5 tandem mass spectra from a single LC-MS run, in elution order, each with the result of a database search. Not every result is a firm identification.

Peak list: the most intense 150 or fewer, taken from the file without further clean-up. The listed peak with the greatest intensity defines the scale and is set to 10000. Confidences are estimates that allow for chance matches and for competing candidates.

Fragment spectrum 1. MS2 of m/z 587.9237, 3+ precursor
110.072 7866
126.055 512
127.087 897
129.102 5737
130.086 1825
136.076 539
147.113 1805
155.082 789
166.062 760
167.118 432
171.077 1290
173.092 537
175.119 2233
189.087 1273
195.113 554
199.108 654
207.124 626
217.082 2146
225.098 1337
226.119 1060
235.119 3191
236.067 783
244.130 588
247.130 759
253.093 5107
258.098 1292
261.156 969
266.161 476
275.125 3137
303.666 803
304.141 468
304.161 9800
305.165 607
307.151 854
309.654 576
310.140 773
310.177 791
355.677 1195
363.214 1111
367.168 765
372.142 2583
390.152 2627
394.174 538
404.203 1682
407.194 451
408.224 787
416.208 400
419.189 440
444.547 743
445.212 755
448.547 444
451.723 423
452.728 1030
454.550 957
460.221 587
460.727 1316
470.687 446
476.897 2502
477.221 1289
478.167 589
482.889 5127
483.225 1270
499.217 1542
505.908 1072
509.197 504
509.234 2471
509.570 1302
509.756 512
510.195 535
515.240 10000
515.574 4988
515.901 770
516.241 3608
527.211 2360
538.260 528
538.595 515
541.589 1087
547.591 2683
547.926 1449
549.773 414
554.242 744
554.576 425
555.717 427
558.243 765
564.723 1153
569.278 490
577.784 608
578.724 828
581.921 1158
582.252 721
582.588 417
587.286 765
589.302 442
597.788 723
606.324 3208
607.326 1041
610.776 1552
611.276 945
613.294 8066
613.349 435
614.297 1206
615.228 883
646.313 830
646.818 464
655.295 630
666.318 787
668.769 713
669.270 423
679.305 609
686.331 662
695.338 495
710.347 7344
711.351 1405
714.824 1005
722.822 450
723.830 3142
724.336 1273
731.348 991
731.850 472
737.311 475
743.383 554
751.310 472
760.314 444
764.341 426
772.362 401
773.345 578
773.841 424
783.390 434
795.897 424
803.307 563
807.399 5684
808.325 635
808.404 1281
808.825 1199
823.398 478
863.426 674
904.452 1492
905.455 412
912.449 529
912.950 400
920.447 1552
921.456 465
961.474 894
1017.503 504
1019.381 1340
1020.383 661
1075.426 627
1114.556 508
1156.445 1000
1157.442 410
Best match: TDTSHHD[Dehydrated]QDHPTFNK
Probability: 45%
Next best: TDTSHHDQD[Dehydrated]HPTFNK - 45%; other - 10%
Same sequence; the site is what is uncertain.
Protein: Alpha-1-antitrypsin (SERPINA1, P01009)
Labelled peaks for the first candidate: immonium H at 110.072, y1-H2O at 129.102, y5 at 606.324, b2 at 217.082, y1-NH3 at 130.086, y1 at 147.113, y10++ at 610.776, b9 at 1019.381, a2 at 189.087, b14++ iso1 at 808.825, prec-H2O+++ at 581.921, y5 iso1 at 607.326, b10 at 1156.445, y2 at 261.156, y10++ iso1 at 611.276, b10++ at 578.724, y5++ at 303.666, y3 at 408.224, y13+++ at 515.901, y14+++ at 554.242, prec-H2O+++ iso1 at 582.252, b12-H2O++ at 668.769, b9 iso1 at 1020.383, b14++ at 808.325, y11++ at 679.305, y2-NH3 at 244.130, y13++ at 773.345, y6 at 743.383, b9++ at 510.195, b13++ at 751.310, y12++ at 722.822, y13-H2O++ at 764.341, y14+++ iso1 at 554.576, y13++ iso1 at 773.841, b12-H2O++ iso1 at 669.270, prec-H2O+++ iso2 at 582.588, b10 iso1 at 1157.442

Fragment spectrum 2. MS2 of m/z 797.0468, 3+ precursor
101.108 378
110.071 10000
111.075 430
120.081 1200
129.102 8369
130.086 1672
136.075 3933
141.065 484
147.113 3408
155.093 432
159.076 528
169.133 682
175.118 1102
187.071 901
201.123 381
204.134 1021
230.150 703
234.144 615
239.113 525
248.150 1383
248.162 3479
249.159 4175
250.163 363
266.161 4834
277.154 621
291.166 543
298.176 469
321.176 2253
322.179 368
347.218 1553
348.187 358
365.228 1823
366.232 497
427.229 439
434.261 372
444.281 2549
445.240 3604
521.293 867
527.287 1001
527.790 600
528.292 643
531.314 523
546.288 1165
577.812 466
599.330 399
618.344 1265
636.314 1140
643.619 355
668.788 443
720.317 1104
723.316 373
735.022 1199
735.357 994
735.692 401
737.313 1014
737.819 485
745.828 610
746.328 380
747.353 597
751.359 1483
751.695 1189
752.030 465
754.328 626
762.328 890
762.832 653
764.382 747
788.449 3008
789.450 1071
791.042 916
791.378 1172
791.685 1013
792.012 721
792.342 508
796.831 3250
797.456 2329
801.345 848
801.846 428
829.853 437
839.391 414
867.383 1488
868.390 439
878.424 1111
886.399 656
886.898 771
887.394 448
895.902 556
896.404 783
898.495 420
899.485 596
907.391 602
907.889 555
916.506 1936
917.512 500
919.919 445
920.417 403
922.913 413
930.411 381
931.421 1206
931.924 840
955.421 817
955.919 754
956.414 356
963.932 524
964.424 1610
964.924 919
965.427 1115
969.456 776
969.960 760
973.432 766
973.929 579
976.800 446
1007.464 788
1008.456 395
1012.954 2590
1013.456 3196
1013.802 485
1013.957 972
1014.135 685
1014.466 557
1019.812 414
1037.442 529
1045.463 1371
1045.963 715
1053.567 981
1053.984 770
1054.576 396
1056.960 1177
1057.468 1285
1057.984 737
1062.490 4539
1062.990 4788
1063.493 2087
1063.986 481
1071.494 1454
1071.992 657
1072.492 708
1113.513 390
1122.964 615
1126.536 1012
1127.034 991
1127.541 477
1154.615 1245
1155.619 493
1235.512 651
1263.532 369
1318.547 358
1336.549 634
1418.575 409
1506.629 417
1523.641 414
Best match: HKVYAC[Glutathione]EVTHQGLSSPVTK
Probability: 85%
Next best: other - 15%
Calculated mass: 2388.1202 Da
Labelled peaks: immonium H at 110.071, y1-H2O at 129.102, b2 at 266.161, y17++ iso1 at 1062.990, y17++ at 1062.490, immonium Y at 136.075, y2 at 248.162, y1 at 147.113, y16++ iso1 at 1013.456, y8 at 788.449, y16++ at 1012.954, y4 at 444.281, y17++ iso2 at 1063.493, y9 at 916.506, b3 at 365.228, y1-NH3 at 130.086, b15-H2O++ at 964.424, b3-H2O at 347.218, y18+++ at 751.359, b17++ at 1071.494, b2-H2O at 248.150, y6 at 618.344, y11 at 1154.615, y15++ at 931.421, y18+++ iso1 at 751.695, prec-H2O+++ iso1 at 791.378, b15-H2O++ iso2 at 965.427, y8 iso1 at 789.450, b10++ at 737.313, y18++ at 1126.536, y10++ at 527.287, y18++ iso1 at 1127.034, y10 at 1053.567, y16++ iso2 at 1013.957, b15-H2O++ iso1 at 964.924, prec-H2O+++ at 791.042, b11++ at 801.345, y15++ iso1 at 931.924, y14++ iso1 at 896.404, b13++ iso1 at 886.898, y17-NH3++ at 1053.984, b15++ at 973.432, b17++ iso2 at 1072.492, y2-H2O at 230.150, b17++ iso1 at 1071.992, b13++ at 886.399, b8 at 1235.512, y10++ iso2 at 528.292, b9 at 1336.549, y10++ iso1 at 527.790, y9-NH3 at 899.485, b15++ iso1 at 973.929, y16++ iso3 at 1014.466, y14++ at 895.902, b5-H2O++ at 291.166, internal-TH at 239.113, y5 at 531.314, y9 iso1 at 917.512, b3 iso1 at 366.232, y11 iso1 at 1155.619, b10++ iso1 at 737.819, y17++ iso3 at 1063.986, y18++ iso2 at 1127.541, internal-PVT at 298.176, y11++ at 577.812, y18+++ iso2 at 752.030, b13++ iso2 at 887.394, b9++ at 668.788, b12++ at 829.853, immonium H iso1 at 111.075, b11++ iso1 at 801.846, y9-H2O at 898.495, y15-NH3++ at 922.913, b5 at 599.330, y10 iso1 at 1054.576, internal-VT at 201.123, immonium K at 101.108, b9-H2O at 1318.547

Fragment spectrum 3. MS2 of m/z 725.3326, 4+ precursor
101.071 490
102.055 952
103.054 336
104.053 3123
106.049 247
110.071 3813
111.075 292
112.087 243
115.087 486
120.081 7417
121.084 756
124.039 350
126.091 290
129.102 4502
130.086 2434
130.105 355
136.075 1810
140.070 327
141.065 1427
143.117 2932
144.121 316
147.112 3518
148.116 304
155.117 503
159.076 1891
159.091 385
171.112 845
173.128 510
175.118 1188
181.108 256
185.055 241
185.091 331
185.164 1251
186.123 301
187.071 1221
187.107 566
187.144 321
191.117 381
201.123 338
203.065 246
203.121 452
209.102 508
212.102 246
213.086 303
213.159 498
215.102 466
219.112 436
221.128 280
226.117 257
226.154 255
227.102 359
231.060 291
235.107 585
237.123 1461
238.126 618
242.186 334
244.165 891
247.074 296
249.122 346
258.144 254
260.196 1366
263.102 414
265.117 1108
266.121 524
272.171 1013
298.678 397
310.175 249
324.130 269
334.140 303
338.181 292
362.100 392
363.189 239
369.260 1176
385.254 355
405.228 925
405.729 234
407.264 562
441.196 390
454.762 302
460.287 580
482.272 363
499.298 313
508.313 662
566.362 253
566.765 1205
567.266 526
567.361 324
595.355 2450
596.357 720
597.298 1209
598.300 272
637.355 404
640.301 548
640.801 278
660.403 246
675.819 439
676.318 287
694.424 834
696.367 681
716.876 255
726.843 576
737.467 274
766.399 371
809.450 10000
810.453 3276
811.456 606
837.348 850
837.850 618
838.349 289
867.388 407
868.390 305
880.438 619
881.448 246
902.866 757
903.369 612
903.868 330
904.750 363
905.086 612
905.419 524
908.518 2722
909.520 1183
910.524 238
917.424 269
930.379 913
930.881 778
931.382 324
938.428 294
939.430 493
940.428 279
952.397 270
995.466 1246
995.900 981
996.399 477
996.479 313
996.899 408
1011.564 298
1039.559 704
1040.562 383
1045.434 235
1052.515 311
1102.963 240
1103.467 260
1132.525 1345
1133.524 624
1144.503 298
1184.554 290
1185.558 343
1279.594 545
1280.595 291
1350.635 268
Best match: LVRPEVDVMC[Glutathione]TAFHDNEETFLK
Probability: 90%
Next best: nothing close
Calculated mass: 2897.3034 Da; Protein: Albumin (ALB, P02768)
Labelled peaks: b7 at 809.450, immonium F at 120.081, y1-H2O at 129.102, immonium H at 110.071, y1 at 147.112, b7 iso1 at 810.453, immonium M at 104.053, b8 at 908.518, b5 at 595.355, y1-NH3 at 130.086, y2 at 260.196, y9 at 1132.525, a2 at 185.164, y8 at 995.466, y9++ at 566.765, b8 iso1 at 909.520, b3 at 369.260, y14++ at 995.900, immonium E at 102.055, b7++ at 405.228, y13++ at 930.379, b6 at 694.424, y13++ iso1 at 930.881, immonium F iso1 at 121.084, b5 iso1 at 596.357, b9 at 1039.559, y4 at 508.313, y9 iso1 at 1133.524, y7 at 880.438, b7 iso2 at 811.456, internal-VD-CO at 187.107, y3 at 407.264, y10++ at 640.301, y10 at 1279.594, y9++ iso1 at 567.266, b2 at 213.159, y14++ iso1 at 996.399, internal-VD at 215.102, y11++ at 675.819, internal-AF at 219.112, y14++ iso2 at 996.899, y5 at 637.355, internal-PEVD at 441.196, b9 iso1 at 1040.562, internal-AF-CO at 191.117, y6 at 766.399, internal-VRPE at 482.272, internal-PE at 227.102, y1-H2O iso1 at 130.105, internal-TF at 249.122, y2-H2O at 242.186, a5 at 567.361, y13++ iso2 at 931.382, y1 iso1 at 148.116, b8++ at 454.762, a9 at 1011.564, immonium H iso1 at 111.075, y10 iso1 at 1280.595, y11++ iso1 at 676.318, internal-TF-CO at 221.128, y10++ iso1 at 640.801, y11 at 1350.635, y5-H2O++ at 310.175, y7 iso1 at 881.448, immonium R-NH3 at 112.087, b8 iso2 at 910.524, y15++ at 1045.434, b7++ iso1 at 405.729

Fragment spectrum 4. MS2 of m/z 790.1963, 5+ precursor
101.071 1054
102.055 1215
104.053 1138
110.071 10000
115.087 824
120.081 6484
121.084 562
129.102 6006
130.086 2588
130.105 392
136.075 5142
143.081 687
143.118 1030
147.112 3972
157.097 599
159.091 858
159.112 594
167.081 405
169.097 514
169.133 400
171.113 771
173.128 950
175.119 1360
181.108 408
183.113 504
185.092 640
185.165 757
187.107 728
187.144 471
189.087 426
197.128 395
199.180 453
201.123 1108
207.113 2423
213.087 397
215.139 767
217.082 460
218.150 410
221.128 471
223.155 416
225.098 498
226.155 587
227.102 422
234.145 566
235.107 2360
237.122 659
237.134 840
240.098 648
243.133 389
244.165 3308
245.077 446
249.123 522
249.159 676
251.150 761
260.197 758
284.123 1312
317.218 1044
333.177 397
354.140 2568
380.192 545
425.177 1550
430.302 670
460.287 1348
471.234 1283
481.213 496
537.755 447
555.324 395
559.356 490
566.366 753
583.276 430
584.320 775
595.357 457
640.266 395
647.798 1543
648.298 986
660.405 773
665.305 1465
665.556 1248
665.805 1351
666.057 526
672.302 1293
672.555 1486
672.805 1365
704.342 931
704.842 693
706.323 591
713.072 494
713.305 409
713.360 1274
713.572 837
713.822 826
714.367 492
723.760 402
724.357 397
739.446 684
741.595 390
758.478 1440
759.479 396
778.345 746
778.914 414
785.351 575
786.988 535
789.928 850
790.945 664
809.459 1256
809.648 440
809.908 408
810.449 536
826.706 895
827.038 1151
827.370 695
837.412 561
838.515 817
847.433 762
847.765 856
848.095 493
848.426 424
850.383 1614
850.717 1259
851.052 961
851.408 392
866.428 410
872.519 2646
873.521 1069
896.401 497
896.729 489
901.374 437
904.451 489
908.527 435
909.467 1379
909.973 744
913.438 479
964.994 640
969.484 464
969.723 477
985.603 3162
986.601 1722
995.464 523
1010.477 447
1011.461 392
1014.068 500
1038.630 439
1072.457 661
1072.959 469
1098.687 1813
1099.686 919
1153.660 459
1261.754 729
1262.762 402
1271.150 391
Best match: SFVHLEPMSHELPC[Cysteinyl]GHTQTVQAHYILNGGTLLGLK
Probability: 80%
Next best: other - 20%
Labelled peaks: immonium H at 110.071, immonium F at 120.081, y1-H2O at 129.102, immonium Y at 136.075, y1 at 147.112, y10 at 985.603, y9 at 872.519, y1-NH3 at 130.086, internal-SHE at 354.140, a2 at 207.113, b2 at 235.107, y11 at 1098.687, y10 iso1 at 986.601, b22+++ at 850.383, b11++ at 647.798, y8 at 758.478, b4 at 471.234, b6 at 713.360, b22+++ iso1 at 850.717, immonium E at 102.055, b21+++ iso1 at 827.038, immonium M at 104.053, internal-TV at 201.123, y9 iso1 at 873.521, immonium Q at 101.071, y3 at 317.218, internal-LG-CO at 143.118, b11++ iso1 at 648.298, b22+++ iso2 at 851.052, internal-TV-CO at 173.128, b12++ at 704.342, y11 iso1 at 1099.686, b21+++ at 826.706, y23+++ iso1 at 847.765, internal-VH at 237.134, b5 at 584.320, internal-LG at 171.113, internal-TL at 215.139, y23+++ at 847.433, internal-HL at 251.150, y2 at 260.197, y12 at 1261.754, b21+++ iso2 at 827.370, b12++ iso1 at 704.842, y4 at 430.302, y3++ at 159.112, immonium F iso1 at 121.084, internal-HLE at 380.192, internal-TV-H2O at 183.113, y19++ at 1014.068, internal-SH at 225.098, y23+++ iso2 at 848.095, b6 iso1 at 714.367, internal-TL-CO at 187.144, b9-H2O at 1010.477, b10++ at 583.276, y23+++ iso3 at 848.426, internal-EP at 227.102, internal-HL-CO at 223.155, y12 iso1 at 1262.762, y8 iso1 at 759.479, internal-TL-H2O at 197.128, y1-H2O iso1 at 130.105, internal-LE at 243.133

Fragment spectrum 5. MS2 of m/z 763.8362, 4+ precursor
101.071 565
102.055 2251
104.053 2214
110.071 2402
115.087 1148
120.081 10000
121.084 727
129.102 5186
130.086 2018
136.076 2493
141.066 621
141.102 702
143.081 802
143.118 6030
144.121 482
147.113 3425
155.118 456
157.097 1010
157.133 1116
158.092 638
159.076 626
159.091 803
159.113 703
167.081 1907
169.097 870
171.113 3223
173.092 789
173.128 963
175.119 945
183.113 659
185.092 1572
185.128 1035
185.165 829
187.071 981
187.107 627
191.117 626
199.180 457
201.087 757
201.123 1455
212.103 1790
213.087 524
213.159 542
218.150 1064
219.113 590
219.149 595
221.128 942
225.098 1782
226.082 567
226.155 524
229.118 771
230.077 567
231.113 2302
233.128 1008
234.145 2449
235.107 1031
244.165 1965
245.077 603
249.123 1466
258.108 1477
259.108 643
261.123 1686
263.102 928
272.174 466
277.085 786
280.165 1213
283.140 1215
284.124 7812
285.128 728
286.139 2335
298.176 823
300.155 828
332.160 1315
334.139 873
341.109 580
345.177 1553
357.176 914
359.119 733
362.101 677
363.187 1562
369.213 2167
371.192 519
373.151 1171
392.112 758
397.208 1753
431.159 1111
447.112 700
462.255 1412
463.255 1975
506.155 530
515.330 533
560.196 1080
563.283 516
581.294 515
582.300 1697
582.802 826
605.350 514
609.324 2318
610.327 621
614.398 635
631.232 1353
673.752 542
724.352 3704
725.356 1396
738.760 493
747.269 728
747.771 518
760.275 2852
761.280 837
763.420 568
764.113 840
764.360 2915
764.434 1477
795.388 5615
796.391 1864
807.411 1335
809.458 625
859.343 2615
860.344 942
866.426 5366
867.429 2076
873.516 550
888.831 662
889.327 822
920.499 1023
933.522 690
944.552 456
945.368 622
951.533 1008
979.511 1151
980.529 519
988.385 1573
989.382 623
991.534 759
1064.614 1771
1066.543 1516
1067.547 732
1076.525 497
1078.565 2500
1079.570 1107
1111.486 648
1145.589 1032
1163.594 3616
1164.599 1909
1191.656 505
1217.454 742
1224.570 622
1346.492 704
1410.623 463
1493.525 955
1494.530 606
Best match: SHC[Cysteinyl]IAEVENDEM[Oxidation]PADLPSLAADFVESK
Probability: 90%
Next best: nothing close
Calculated mass: 3051.3148 Da; Protein: Albumin (ALB, P02768)
Labelled peaks: immonium F at 120.081, internal-PAD at 284.124, y7 at 795.388, y8 at 866.426, y1-H2O at 129.102, y6 at 724.352, y11 at 1163.594, y1 at 147.113, b6 at 760.275, b7 at 859.343, y2 at 234.145, immonium H at 110.071, y5 at 609.324, immonium E at 102.055, immonium M at 104.053, internal-PSLA at 369.213, y8 iso1 at 867.429, y1-NH3 at 130.086, y11 iso1 at 1164.599, internal-PS-H2O at 167.081, y7 iso1 at 796.391, b2 at 225.098, internal-PADL at 397.208, y11++ at 582.300, b8 at 988.385, internal-PS at 185.092, y3 at 363.187, y3-H2O at 345.177, y10 at 1066.543, internal-AAD at 258.108, internal-SL at 201.123, y4 at 462.255, y6 iso1 at 725.356, b5 at 631.232, internal-LPS-H2O at 280.165, y9 at 979.511, internal-AA-CO at 115.087, internal-IA-CO at 157.133, internal-M[Oxidation]PAD at 431.159, b4 at 560.196, internal-IA at 185.128, y11-H2O at 1145.589, internal-DF-CO at 235.107, internal-PS-CO at 157.097, internal-AD at 187.071, internal-SL-CO at 173.128, b12 at 1493.525, b7 iso1 at 860.344, internal-DF at 263.102, internal-ADF at 334.139, internal-PA at 169.097, b6 iso1 at 761.280, internal-AEV at 300.155, y11++ iso1 at 582.802, internal-LPS at 298.176, b15++ iso1 at 889.327, internal-AA at 143.081, y3-H2O++ at 173.092, internal-EM[Oxidation] at 277.085, internal-EV at 229.118, internal-DEM[Oxidation] at 392.112, internal-AE at 201.087, b10 at 1217.454, internal-END at 359.119, y10 iso1 at 1067.547, b12++ at 747.269, internal-PAD iso1 at 285.128, immonium F iso1 at 121.084, b11 at 1346.492, internal-PA-CO at 141.102, b3 at 447.112, b15++ at 888.831, internal-SL-H2O at 183.113, internal-AD-CO at 159.076, b8 iso1 at 989.382, b16++ at 945.368, y5 iso1 at 610.327, b12 iso1 at 1494.530, internal-DE at 245.077, internal-END-H2O at 341.109, internal-ND at 230.077, b11++ at 673.752, internal-NDEM[Oxidation] at 506.155, internal-LAAD at 371.192, b12++ iso1 at 747.771, internal-PADLPS at 581.294, b12-NH3++ at 738.760

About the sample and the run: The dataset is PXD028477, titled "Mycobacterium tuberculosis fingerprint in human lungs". The study's record names Homo sapiens and Mycobacterium tuberculosis H37Rv. Recorded for this sample: material: exhaled breath condensate; extract: total protein, trypsin digest. The digest was prepared with trypsin. MS instrument: Q Exactive HF-X.